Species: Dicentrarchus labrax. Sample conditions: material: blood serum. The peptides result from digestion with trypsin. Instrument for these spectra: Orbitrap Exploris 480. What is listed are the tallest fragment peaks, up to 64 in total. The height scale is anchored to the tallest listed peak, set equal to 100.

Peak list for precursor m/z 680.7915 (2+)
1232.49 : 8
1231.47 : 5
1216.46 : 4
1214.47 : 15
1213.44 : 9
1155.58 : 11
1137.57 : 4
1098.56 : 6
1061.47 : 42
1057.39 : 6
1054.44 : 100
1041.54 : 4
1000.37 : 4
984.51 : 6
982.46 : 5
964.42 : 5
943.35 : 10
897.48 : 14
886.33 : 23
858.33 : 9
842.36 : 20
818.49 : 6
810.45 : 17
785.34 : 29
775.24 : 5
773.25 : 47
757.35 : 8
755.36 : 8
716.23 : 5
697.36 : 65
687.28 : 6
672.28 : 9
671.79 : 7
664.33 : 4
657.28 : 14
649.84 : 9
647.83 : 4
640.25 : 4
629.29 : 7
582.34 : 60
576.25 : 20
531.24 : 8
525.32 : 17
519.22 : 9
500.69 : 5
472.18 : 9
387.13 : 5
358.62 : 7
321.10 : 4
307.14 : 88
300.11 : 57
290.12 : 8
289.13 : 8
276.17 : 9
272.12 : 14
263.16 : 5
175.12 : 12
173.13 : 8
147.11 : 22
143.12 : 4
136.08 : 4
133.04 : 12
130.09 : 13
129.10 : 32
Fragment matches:
  147.11 y1 +K
  307.14 y2 +C[+57.0215]
  519.22 y4 +PD
  576.25 y5 +G
  964.42 y8 +PYQ
  1061.47 y9 +P
  531.24 y9++
  300.11 b2 +C[+39.9949]R
  657.28 b5 +PPY
  785.34 b6 +Q
  842.36 b7 +G
  1054.44 b9 +PD
  1214.47 b10 +C[+57.0215]
  129.10 y1-H2O
  130.09 y1-NH3
  289.13 y2-H2O
  290.12 y2-NH3
  687.28 y6-NH3
  640.25 b5-NH3
  272.12 a2
  629.29 a5
  757.35 a6
  671.79 parent-H2O++
  672.28 parent-NH3++
  133.04 immonium C(cam)
  136.08 immonium Y
Candidate: C[+39.9949]RPPYQGPDC[+57.0215]K
How sure: likely